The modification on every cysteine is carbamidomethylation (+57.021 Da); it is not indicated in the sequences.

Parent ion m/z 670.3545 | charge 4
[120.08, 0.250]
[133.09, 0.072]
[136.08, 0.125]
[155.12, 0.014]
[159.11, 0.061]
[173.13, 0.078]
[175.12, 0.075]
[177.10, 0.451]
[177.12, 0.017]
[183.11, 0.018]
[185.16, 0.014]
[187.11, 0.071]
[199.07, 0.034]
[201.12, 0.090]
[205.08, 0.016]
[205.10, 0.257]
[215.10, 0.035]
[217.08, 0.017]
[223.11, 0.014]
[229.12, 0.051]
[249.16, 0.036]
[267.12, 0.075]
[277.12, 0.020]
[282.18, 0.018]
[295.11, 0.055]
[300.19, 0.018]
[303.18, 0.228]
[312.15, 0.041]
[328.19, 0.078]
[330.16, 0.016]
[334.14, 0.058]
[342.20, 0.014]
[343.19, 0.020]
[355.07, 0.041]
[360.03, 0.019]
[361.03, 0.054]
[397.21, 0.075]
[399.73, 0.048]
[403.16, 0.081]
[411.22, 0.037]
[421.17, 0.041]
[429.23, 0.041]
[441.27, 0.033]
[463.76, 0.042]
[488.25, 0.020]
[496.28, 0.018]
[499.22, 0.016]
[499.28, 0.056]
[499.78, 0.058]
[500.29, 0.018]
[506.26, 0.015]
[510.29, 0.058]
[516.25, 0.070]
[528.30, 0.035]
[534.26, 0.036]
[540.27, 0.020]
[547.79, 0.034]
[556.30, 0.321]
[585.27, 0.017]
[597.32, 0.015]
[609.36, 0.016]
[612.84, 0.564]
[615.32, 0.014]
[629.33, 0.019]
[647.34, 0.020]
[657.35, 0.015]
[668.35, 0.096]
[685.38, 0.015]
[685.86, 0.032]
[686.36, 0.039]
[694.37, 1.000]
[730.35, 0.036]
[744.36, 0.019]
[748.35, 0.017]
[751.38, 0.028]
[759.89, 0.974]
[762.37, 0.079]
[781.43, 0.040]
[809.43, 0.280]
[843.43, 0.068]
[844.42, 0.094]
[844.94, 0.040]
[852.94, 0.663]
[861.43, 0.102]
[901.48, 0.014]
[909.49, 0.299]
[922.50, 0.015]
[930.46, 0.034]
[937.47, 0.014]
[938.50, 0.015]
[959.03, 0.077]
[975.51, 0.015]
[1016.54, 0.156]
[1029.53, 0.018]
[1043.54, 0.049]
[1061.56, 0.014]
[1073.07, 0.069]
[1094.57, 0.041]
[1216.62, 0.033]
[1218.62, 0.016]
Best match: GFESILDVLSVMYINAQLPREQR
P(correct): 99%
Calculated monoisotopic mass: 2677.3898 Da | Intensity explained: 89% | Cleavages seen: 19 of 22 | Protein: MTOR-associated protein MEAK7 (MEAK7, Q6P9B6) | Organism: Homo sapiens | Residues the ladder does not order: G1-F2, P19-E21
Assignments:
120.08	F immonium
136.08	Y immonium
159.11	int(SV-CO)
173.13	int(SI-CO)
175.12	y1
177.10	a2
183.11	int(SI-H2O)
187.11	int(SV)
199.07	int(ES-H2O)
201.12	int(SI)
205.10	b2
215.10	int(DV)
217.08	int(ES)
229.12	int(LD)
267.12	int(MY-CO)
277.12	int(FE)
282.18	int(VLS-H2O)
295.11	int(MY)
300.19	int(VLS)
303.18	y2
312.15	int(ESI-H2O)
328.19	int(LDV)
330.16	int(ESI)
334.14	b3
342.20	int(ILD)
343.19	y5++
399.73	y6++
403.16	b4-H2O
421.17	b4
429.23	int(SILD)
441.27	int(ILDV)
463.76	y7++
499.28	y8++
499.78	y8++ iso1
506.26	a5
516.25	b5-H2O
534.26	b5
547.79	y9-NH3++
556.30	y9++
612.84	y10++
629.33	b6-H2O
647.34	b6
668.35	y5-NH3
685.38	y5
685.86	y11-NH3++
686.36	y11-NH3++ iso1
694.37	y11++
744.36	b7-H2O
751.38	y12-NH3++
759.89	y12++
762.37	b7
781.43	y6-NH3
809.43	y13++
843.43	b8-H2O
844.42	y14-NH3++
852.94	y14++
861.43	b8
909.49	y15++
959.03	y16++
1016.54	y17++
1043.54	b10-H2O
1061.56	b10
1073.07	y18++
1094.57	y9-NH3

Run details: The biological source of the sample is Homo sapiens. The digesting enzyme was trypsin. The data were collected using HCD fragmentation.